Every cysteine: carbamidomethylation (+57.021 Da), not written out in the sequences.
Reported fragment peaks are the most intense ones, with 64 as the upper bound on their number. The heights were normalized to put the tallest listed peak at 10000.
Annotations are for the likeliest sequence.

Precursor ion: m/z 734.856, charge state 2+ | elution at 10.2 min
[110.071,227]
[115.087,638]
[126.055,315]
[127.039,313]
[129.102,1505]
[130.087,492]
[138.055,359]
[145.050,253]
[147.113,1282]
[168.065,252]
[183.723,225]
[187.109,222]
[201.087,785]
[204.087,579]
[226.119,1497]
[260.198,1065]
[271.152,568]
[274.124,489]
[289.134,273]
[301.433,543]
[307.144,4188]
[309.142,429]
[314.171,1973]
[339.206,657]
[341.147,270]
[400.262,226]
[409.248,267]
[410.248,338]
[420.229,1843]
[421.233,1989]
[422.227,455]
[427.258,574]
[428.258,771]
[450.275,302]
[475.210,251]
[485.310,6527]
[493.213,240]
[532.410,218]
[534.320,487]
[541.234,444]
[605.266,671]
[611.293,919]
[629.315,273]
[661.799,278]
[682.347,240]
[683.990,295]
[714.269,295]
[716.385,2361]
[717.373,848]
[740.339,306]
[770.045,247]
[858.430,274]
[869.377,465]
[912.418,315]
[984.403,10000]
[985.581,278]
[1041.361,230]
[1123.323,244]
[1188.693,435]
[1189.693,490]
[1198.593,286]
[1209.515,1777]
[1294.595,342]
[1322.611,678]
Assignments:
y1: 147.113
y2: 260.198
y4: 485.310
y7: 858.430
b3: 271.152
b6: 611.293
b7: 740.339
b8: 869.377
b9: 984.403
b10^2: 541.234
b11: 1209.515
b11^2: 605.266
b12: 1322.611
b12^2: 661.799
y1-H2O: 129.102
y1-NH3: 130.087
PQ internal: 226.119
PQI internal: 339.206
PQD internal: 341.147
Leading candidate: GGRPQDEEDPQIK
How sure: 99%
Other contenders: n/a
PTMs: none
Intensity explained: 52%
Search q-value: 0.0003
Organism: Danio rerio
Cleavage: one end was not made by the enzyme

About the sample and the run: The sample under study is from Danio rerio. Recorded for this sample: material: gastrointestinal tract. Proteolytic enzyme: trypsin. Acquisition details: instrument Q Exactive HF, fragmentation HCD.